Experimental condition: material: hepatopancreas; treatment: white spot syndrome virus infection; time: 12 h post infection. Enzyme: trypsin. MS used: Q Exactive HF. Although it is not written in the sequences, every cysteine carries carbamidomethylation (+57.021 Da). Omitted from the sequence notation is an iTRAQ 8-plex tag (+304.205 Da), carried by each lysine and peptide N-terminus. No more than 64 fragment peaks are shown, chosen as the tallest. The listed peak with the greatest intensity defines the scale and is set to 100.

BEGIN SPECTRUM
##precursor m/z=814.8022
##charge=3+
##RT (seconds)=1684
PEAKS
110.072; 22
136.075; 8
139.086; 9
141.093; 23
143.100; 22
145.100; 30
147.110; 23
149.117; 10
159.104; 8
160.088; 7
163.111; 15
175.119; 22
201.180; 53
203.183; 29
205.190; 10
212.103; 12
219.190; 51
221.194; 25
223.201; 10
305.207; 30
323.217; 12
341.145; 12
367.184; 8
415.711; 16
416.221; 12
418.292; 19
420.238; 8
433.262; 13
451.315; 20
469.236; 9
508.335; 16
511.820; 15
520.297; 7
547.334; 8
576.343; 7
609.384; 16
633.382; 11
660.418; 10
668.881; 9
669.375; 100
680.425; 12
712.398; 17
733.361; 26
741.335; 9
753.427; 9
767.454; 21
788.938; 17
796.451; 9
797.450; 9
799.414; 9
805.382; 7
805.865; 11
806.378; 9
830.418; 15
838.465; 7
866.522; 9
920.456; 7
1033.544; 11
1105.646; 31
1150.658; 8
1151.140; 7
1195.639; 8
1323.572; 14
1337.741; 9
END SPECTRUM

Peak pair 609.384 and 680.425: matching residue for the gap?
The gap comes to 71.041. The residue that fits is alanine (A), residue mass 71.037.

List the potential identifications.
IGKDEADPAAVSATGK (prob. 0.99)

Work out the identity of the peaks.
b1	418.292
y1	451.315
y2	508.335
b4 2+	511.820
b5 2+	576.343
y3	609.384
b7 2+	669.375
y4	680.425
b9 2+	753.427
y5	767.454
b10 2+	788.938
b11 2+	838.465
y6	866.522
y9	1105.646
b7	1337.741

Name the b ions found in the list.
b1, b4, b5, b7, b9, b10 and b11.

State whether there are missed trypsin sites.
1 missed: after K3.

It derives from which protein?
Putative filamin-A isoform X4 (C7M84_021889, A0A3R7Q393), residues 697 to 712.

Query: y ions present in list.
y1, y2, y3, y4, y5, y6 and y9.